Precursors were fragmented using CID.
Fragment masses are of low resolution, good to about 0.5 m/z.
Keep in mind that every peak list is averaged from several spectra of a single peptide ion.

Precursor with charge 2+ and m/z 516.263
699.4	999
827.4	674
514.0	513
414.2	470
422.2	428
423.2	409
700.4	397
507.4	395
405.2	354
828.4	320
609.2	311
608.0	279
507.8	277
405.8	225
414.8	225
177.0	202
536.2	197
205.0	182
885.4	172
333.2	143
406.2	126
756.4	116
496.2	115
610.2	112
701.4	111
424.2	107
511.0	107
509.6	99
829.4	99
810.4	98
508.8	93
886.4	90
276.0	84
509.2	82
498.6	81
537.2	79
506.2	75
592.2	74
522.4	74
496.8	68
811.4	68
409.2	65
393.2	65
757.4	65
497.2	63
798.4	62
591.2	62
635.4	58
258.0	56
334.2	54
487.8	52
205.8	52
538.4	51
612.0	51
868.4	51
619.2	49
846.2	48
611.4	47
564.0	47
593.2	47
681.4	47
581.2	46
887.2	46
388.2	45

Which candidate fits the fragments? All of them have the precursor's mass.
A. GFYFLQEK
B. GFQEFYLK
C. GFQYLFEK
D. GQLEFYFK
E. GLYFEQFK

Best fit: C
The counts of b and y ions that match are 7 for A, 9 for B, 13 for C, 4 for D and 6 for E.

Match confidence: very high
Peaks accounted for: 177.0 a2 | 205.0 b2 | 276.0 y2 | 333.2 b3 | 405.2 y3-18 or y6-18(2+) | 414.2 y6(2+) | 487.8 y7(2+) | 496.2 b4 | 507.4 parent-18(2+) | 536.2 y4 | 537.2 y4+i | 591.2 b5-18 | 592.2 b5-17 | 609.2 b5 | 610.2 b5+i | 681.4 y5-18 | 699.4 y5 | 700.4 y5+i | 756.4 b6 | 757.4 b6+i | 810.4 y6-17 | 827.4 y6 | 828.4 y6+i | 868.4 b7-17 | 885.4 b7 | 886.4 b7+i